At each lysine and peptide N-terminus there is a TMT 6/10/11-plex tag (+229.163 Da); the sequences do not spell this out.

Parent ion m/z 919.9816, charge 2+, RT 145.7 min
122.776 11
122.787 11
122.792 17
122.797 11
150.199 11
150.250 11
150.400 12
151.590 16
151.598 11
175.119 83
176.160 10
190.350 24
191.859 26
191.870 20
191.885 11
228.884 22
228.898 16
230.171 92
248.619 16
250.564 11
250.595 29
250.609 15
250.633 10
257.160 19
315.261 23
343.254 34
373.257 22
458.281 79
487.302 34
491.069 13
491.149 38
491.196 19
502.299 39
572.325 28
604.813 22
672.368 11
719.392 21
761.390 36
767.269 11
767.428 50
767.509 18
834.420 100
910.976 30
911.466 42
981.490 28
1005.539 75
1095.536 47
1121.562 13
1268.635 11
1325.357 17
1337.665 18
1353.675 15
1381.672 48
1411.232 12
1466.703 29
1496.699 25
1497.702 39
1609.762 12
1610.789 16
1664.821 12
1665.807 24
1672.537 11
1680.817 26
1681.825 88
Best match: LDNFDFNLEEVVR (prob. 0.99)
Modified residues: only the fixed ones | Chemical formula: C80[13C]4H128N19[15N]O26 | Calculated mass: 1837.9413 Da | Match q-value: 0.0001 | From protein: Arginine--tRNA ligase (argS, A0AAC9LYU3) | Position in protein: 428-440 | Precursor neutral mass: 1837.949 Da | Order taken from the database: L8-E9
Annotated peaks:
* 175.119 = y1
* 230.171 = cleaved tag
* 257.160 = y2-NH3
* 315.261 = a1
* 343.254 = b1
* 373.257 = y3
* 458.281 = b2
* 502.299 = y4
* 572.325 = b3
* 719.392 = b4
* 834.420 = b5
* 910.976 = precursor-H2O^2
* 911.466 = precursor-NH3^2
* 981.490 = b6
* 1005.539 = y8
* 1095.536 = b7
* 1337.665 = b9
* 1381.672 = y11
* 1466.703 = b10
* 1496.699 = y12
* 1497.702 = y12 13C

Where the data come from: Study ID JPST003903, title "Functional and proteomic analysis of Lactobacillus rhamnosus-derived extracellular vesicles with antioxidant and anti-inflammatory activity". organism=Lacticaseibacillus rhamnosus. Experimental condition: strain: BS-Pro-8 (KCTC 15876BP); material: bacterial vesicles (extracellular vesicles and cell-derived vesicles, pooled); method: TMT 6-plex, nano-LC C18, Orbitrap Exploris 480; tmt channels: extracellular vesicles and cell-derived vesicles. enzyme=trypsin. Which fragmentation method? HCD.